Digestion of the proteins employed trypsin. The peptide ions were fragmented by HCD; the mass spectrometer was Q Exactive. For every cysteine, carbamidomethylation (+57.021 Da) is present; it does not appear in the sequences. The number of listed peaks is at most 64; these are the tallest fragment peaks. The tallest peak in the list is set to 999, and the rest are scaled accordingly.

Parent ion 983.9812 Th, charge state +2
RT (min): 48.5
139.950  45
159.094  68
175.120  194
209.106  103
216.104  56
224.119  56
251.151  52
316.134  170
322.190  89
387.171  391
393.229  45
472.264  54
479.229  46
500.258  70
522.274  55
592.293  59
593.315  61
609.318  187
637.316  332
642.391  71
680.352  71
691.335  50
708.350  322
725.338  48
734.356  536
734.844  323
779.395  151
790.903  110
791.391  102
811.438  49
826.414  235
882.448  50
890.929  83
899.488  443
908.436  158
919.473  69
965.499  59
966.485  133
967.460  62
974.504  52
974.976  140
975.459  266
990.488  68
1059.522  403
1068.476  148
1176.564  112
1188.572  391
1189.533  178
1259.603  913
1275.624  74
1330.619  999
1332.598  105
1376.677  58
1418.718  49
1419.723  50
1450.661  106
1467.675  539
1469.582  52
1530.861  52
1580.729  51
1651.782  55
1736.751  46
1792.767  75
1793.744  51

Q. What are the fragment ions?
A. 175.120 = y1 +R; 642.391 = y6; 899.488 = y8 +PC; 1059.522 = y9 +C; 1188.572 = y10 +E; 1259.603 = y11 +A; 1330.619 = y12 +A; 1467.675 = y13 +H; 734.356 = y13^2; 790.903 = y14^2 +L; 1651.782 = y15 +A; 826.414 = y15^2; 890.929 = y16^2 +E; 316.134 = b2 +WE; 387.171 = b3 +A; 500.258 = b4 +L; 637.316 = b5 +H; 708.350 = b6 +A; 779.395 = b7 +A; 908.436 = b8 +E; 1068.476 = b9 +C; 882.448 = y8-17; 1450.661 = y13-17; 725.338 = y13-18^2; 472.264 = a4; 609.318 = a5; 974.976 = parent-18^2; 975.459 = parent-17^2; 209.106 = HA internal; 251.151 = LH internal; 322.190 = ALH internal; 393.229 = ALHA internal; 159.094 = Imm-W

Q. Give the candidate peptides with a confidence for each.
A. WEALHAAECPCGPSLIR
Probability: 99%
Competing matches: none in contention